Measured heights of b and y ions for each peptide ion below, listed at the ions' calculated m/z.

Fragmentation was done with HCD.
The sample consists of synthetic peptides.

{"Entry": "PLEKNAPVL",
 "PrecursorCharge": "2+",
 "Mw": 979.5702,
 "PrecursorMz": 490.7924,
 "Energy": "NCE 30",
 "masses": [132.1019,211.1441,231.1703,327.1845,328.2231,340.1867,375.7109,399.2602,425.2451,442.2660,468.2816,513.3031,582.3246,641.3981,653.3617,750.4145,770.4407,849.4828,883.5247],
 "heights": [5000,3101,900,800,2400,1801,10000,400,5601,200,900,300,500,1000,4199,500,3899,2400,2300],
 "annotation": ["y1+","b2+","y2+","b6++","y3+","b3+","b7++","y4+","b8++","y8++","b4+","y5+","b5+","y6+","b6+","b7+","y7+","b8+","y8+"]}

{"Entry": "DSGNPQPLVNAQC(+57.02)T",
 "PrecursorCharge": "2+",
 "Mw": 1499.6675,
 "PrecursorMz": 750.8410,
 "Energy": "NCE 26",
 "masses": [120.0655,203.0663,260.0877,280.0962,374.1306,408.1548,471.1834,479.1919,593.2348,599.2420,692.3032,809.3788,902.4400,908.4472,1022.4902,1093.5272,1127.5514,1221.5858],
 "heights": [500,1400,200,10000,6499,2100,900,1000,3701,6401,1100,1899,8599,4900,1000,1400,2600,2000],
 "annotation": ["y1+","b2+","b3+","y2+","b4+","y3+","b5+","y4+","y5+","b6+","y6+","b8+","y8+","b9+","b10+","b11+","y10+","b12+"]}

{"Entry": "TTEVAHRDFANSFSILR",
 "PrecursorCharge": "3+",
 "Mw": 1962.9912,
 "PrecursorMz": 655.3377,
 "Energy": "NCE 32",
 "masses": [175.1190,203.1026,288.2030,332.1452,401.2871,431.2137,455.7225,488.3191,502.2508,529.2567,564.7753,621.7968,635.3875,639.3097,663.3517,665.3127,722.4196,731.8811,738.8469,767.3997,816.9339,836.4625,881.4552,895.4470,907.4996,910.4377,931.9790,1054.5680,1057.5061,1128.5432,1169.5950],
 "heights": [1600,2600,500,1200,200,300,600,1700,200,600,500,500,1200,100,1600,400,1600,4600,200,9600,6899,1600,10000,200,700,300,1700,600,200,200,600],
 "annotation": ["y1+","b2+","y2+","b3+","y3+","b4+","b8++","y4+","b5+","b9++","b10++","b11++","y5+","b6+","y11++","b12++","y6+","y12++","b13++","y13++","y14++","y7+","y15++","b16++","y8+","b8+","y16++","y9+","b9+","b10+","y10+"]}

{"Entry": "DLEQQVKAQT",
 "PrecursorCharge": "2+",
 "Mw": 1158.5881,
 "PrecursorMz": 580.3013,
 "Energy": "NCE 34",
 "masses": [120.0655,229.1183,248.1241,319.1612,358.1609,401.7245,421.2243,447.2562,456.7429,486.2195,546.3246,614.2780,674.3832,713.3464,802.4418,912.4785,931.4843,1040.5371],
 "heights": [3101,10000,1200,500,2700,200,200,5000,100,900,2100,900,1100,700,600,700,500,100],
 "annotation": ["y1+","b2+","y2+","y3+","b3+","y7++","b7++","y4+","b8++","b4+","y5+","b5+","y6+","b6+","y7+","b8+","y8+","b9+"]}

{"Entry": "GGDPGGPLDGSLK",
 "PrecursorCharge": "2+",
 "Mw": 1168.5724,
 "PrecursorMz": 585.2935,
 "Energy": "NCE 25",
 "masses": [230.0771,327.1299,384.1514,404.2504,441.1729,470.7585,519.2773,528.2720,729.4141,786.4356,843.4570,940.5098],
 "heights": [400,200,200,200,400,10000,200,900,600,500,800,800],
 "annotation": ["b3+","b4+","b5+","y4+","b6+","y10++","y5+","y11++","y7+","y8+","y9+","y10+"]}

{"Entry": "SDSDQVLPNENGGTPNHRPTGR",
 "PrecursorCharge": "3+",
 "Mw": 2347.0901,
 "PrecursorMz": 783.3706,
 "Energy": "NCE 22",
 "masses": [203.0663,405.1252,467.7519,533.1838,575.2972,632.2522,745.3363,753.8615,802.3878,858.9299,908.4641,972.4933,1030.0068,1073.5228],
 "heights": [300,300,400,500,200,1300,1100,400,10000,5498,2000,500,300,400],
 "annotation": ["b2+","b4+","y8++","b5+","y11++","b6+","b7+","y14++","y15++","y16++","y17++","y18++","y19++","y20++"]}

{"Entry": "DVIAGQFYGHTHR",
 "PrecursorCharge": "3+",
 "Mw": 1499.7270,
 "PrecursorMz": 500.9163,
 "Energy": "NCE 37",
 "masses": [175.1190,215.1026,275.6459,304.1566,312.1779,328.1867,385.6883,413.2256,459.2225,523.2518,550.2845,551.7625,587.2811,607.3059,643.8231,770.3693,917.4377,1045.4962,1102.5177,1173.5548],
 "heights": [8398,6499,700,900,2500,1500,1600,3701,2700,600,2500,2800,3701,10000,500,8999,7402,500,1600,900],
 "annotation": ["y1+","b2+","y4++","y5++","y2+","b3+","y6++","y3+","y7++","y8++","y4+","y9++","y10++","y5+","y11++","y6+","y7+","y8+","y9+","y10+"]}

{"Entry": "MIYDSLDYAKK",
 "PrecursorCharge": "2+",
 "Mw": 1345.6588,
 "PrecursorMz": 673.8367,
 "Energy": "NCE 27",
 "masses": [147.1128,245.1318,275.2078,346.2449,408.1952,412.7292,509.3082,523.2221,551.7744,608.3164,610.2542,624.3351,737.4192,824.4512,838.3651,939.4782,1102.5415,1215.6256],
 "heights": [400,3301,300,300,400,100,800,300,2900,1000,100,500,500,1801,200,2900,10000,800],
 "annotation": ["y1+","b2+","y2+","y3+","b3+","y7++","y4+","b4+","y9++","y10++","b5+","y5+","y6+","y7+","b7+","y8+","y9+","y10+"]}

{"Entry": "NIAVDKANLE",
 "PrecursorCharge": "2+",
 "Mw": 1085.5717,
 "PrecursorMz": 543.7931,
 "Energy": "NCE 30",
 "masses": [148.0604,228.1343,261.1445,299.1714,398.2398,446.2245,574.3195,641.3617,689.3464,712.3988,788.4149,826.4418,859.4520,939.5258,972.5360],
 "heights": [1700,6602,800,2900,300,100,700,600,2300,2500,3101,800,10000,200,100],
 "annotation": ["y1+","b2+","y2+","b3+","b4+","y4+","y5+","b6+","y6+","b7+","y7+","b8+","y8+","b9+","y9+"]}

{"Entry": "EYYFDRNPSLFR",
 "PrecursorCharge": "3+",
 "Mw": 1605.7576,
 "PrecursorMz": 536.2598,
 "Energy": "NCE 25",
 "masses": [175.1190,293.1132,310.1818,322.1874,435.2714,445.2538,456.1765,502.7672,522.3035,576.3015,619.3562,657.8331,733.3992,739.3647],
 "heights": [300,1100,3999,800,2100,1300,100,6001,1600,10000,1700,9102,200,500],
 "annotation": ["y1+","b2+","y5++","y2+","y3+","y7++","b3+","y8++","y4+","y9++","y5+","y10++","y6+","y11++"]}

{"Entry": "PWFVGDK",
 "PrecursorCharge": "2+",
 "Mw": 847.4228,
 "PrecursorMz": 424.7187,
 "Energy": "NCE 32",
 "masses": [147.1128,262.1397,284.1393,319.1612,418.2296,431.2078,530.2762,565.2980,587.2977,702.3246,751.3774],
 "heights": [3601,2100,6602,9399,7202,2000,600,10000,200,200,7598],
 "annotation": ["y1+","y2+","b2+","y3+","y4+","b3+","b4+","y5+","b5+","b6+","y6+"]}

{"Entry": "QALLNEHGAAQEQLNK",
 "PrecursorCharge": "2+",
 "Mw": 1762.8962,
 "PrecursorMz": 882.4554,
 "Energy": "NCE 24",
 "masses": [200.1030,261.1557,313.1870,374.2398,426.2711,502.2984,631.3409,669.3566,669.8235,726.3655,759.3995,782.9075,806.4155,809.4026,818.4261,830.4366,901.4738,934.4741,958.4952,1005.5112,1095.5542,1224.5967,1262.6124,1338.6396,1390.6710,1451.7238,1503.7550],
 "heights": [1428,7144,5713,4285,1428,2856,2856,1428,4285,5713,2856,10000,4285,2856,2856,2856,2856,1428,8569,2856,8569,2856,2856,5713,2856,2856,2856],
 "annotation": ["b2+","y2+","b3+","y3+","b4+","y4+","y5+","b6+","y12++","y13++","y6+","y14++","b7+","b15++","y15++","y7+","y8+","b9+","y9+","b10+","y10+","y11+","b12+","y12+","b13+","y13+","b14+"]}

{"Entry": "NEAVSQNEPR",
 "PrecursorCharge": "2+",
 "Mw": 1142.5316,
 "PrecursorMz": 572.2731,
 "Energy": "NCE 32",
 "masses": [175.1190,244.0928,272.1717,315.1299,365.6776,401.2143,414.1983,415.2118,515.2573,643.3158,730.3478,829.4163,900.4534],
 "heights": [200,7500,2600,5801,200,400,500,100,1200,1200,10000,5498,6099],
 "annotation": ["y1+","b2+","y2+","b3+","y6++","y3+","b4+","y7++","y4+","y5+","y6+","y7+","y8+"]}